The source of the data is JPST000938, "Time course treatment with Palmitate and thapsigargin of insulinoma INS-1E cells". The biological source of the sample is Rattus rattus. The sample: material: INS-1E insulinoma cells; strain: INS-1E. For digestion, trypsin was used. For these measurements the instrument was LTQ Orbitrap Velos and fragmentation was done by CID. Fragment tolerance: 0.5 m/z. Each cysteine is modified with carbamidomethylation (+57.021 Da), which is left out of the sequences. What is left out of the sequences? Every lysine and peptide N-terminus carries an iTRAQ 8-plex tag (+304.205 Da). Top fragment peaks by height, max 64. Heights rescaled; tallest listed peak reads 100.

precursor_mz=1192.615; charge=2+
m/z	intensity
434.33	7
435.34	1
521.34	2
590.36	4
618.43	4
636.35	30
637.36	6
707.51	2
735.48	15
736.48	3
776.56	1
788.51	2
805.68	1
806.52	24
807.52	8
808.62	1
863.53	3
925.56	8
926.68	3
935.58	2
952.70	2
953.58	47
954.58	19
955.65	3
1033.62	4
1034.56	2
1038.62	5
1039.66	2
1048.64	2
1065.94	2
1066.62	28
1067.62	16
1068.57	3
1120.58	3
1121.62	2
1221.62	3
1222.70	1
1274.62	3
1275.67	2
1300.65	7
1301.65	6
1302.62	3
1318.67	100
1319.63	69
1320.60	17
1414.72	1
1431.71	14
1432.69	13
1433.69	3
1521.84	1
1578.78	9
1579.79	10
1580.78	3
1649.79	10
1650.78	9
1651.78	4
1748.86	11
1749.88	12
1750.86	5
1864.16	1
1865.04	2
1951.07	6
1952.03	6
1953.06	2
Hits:
* ESDVAFIPTSGLSGENLTSR	high
Neutral mass: 2383.215 Da
Stretches of unproven order: G11-L12, S13-E15, N16-R20
Fragment assignments:
434.33	7	b1
435.34	1	b1 M+1
521.34	2	b2
590.36	4	y5
618.43	4	b3-H2O
636.35	30	b3
637.36	6	b3 M+1
707.51	2	?
735.48	15	b4
736.48	3	b4 M+1
776.56	1	?
788.51	2	b5-H2O
805.68	1	?
806.52	24	b5
807.52	8	b5 M+1
808.62	1	?
863.53	3	y8
925.56	8	a6
926.68	3	?
935.58	2	b6-H2O
952.70	2	?
953.58	47	b6
954.58	19	b6 M+1
955.65	3	?
1033.62	4	y10
1034.56	2	y10 M+1
1038.62	5	a7
1039.66	2	?
1048.64	2	b7-H2O
1065.94	2	?
1066.62	28	b7
1067.62	16	b7 M+1
1068.57	3	?
1120.58	3	y11
1121.62	2	y11 M+1
1221.62	3	y12
1222.70	1	y12 M+1
1274.62	3	?
1275.67	2	?
1300.65	7	y13-H2O
1301.65	6	?
1302.62	3	?
1318.67	100	y13
1319.63	69	y13 M+1
1320.60	17	?
1414.72	1	?
1431.71	14	y14
1432.69	13	y14 M+1
1433.69	3	?
1521.84	1	b12
1578.78	9	y15
1579.79	10	y15 M+1
1580.78	3	?
1649.79	10	y16
1650.78	9	y16 M+1
1651.78	4	?
1748.86	11	y17
1749.88	12	y17 M+1
1750.86	5	?
1864.16	1	?
1865.04	2	?
1951.07	6	y19
1952.03	6	y19 M+1
1953.06	2	?